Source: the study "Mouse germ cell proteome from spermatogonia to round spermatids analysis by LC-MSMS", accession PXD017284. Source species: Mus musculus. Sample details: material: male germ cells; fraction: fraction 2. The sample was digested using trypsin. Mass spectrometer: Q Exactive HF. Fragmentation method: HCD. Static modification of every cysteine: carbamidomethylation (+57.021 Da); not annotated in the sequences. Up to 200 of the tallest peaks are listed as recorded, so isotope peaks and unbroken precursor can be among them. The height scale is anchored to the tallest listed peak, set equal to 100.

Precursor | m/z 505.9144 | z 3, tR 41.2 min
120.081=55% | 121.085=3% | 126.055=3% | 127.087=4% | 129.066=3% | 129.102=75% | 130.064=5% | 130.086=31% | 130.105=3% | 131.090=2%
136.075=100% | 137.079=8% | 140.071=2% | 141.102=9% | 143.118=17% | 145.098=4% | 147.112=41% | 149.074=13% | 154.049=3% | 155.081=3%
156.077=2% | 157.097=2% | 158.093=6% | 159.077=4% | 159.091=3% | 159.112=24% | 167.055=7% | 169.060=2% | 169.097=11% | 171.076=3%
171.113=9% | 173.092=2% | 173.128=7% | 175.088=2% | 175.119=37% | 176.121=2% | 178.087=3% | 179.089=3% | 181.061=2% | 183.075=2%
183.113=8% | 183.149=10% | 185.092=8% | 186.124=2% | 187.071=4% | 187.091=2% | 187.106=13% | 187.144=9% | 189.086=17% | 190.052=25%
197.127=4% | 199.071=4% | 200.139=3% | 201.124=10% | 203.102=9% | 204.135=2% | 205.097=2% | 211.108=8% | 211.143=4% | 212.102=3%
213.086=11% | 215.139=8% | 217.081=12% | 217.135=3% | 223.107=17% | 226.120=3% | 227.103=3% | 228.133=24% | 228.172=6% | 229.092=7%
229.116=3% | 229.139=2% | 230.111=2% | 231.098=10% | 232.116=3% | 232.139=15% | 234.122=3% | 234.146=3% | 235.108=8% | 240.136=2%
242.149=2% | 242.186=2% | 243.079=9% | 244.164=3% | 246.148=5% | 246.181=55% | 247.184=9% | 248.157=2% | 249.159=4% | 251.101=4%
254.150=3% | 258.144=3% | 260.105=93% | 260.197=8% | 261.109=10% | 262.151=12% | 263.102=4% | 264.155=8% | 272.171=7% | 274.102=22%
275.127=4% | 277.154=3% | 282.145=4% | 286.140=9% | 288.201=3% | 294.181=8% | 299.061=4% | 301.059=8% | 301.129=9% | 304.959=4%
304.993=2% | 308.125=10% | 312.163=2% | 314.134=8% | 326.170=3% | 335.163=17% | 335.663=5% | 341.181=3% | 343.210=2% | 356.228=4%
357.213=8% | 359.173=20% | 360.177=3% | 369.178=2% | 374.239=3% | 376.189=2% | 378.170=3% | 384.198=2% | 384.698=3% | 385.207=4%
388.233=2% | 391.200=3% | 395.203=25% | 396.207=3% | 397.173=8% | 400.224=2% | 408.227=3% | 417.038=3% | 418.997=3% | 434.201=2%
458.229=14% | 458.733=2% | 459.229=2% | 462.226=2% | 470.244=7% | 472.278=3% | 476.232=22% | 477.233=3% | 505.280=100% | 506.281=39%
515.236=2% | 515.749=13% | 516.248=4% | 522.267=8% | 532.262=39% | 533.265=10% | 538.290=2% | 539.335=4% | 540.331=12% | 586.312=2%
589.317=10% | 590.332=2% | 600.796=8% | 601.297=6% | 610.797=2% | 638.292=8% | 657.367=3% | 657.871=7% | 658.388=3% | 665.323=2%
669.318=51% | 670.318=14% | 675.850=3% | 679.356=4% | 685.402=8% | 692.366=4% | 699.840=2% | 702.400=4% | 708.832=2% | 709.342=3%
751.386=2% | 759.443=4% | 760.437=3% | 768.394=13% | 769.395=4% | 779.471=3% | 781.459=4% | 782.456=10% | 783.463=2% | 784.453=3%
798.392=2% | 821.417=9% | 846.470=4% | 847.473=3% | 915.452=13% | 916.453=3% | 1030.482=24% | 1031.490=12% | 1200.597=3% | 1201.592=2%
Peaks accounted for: 175.119 [y1 +R]; 232.139 [y2 +G]; 395.203 [y3 +Y]; 532.262 [y4 +H]; 669.318 [y5 +H]; 335.163 [y5++]; 768.394 [y6 +V]; 384.698 [y6++]; 915.452 [y7 +F]; 458.229 [y7++]; 1030.482 [y8 +D]; 515.749 [y8++]; 1200.597 [y10 +GI]; 600.796 [y10++]; 665.323 [y11++ +E]; 708.832 [y12++ +S]; 187.106 [b2 +VS]; 158.093 [y1-NH3]; 378.170 [y3-NH3]; 515.236 [y4-NH3]; 376.189 [y6-NH3++]; 699.840 [y12-H2O++]; 169.097 [b2-H2O]; 159.112 [a2]; 274.102 [internal SEG]; 286.140 [internal GID]; 120.081 [Imm-F]; 136.075 [Imm-Y]; 121.085 [Imm-F isotope]; 137.079 [Imm-Y isotope]; 176.121 [y1 isotope]; 335.663 [y5++ isotope]; 396.207 [y3 isotope]; 458.733 [y7++ isotope]; 516.248 [y8++ isotope]; 533.265 [y4 isotope]; 601.297 [y10++ isotope]; 670.318 [y5 isotope]; 769.395 [y6 isotope]; 916.453 [y7 isotope]; 1031.490 [y8 isotope]; 1201.592 [y10 isotope]
Proposed sequence: VSEGIDFVHHYGR [0.99]
Modified residues: none; Explained intensity: 33%; Bond coverage: 11 of 12; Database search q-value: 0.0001; Organism: Mus musculus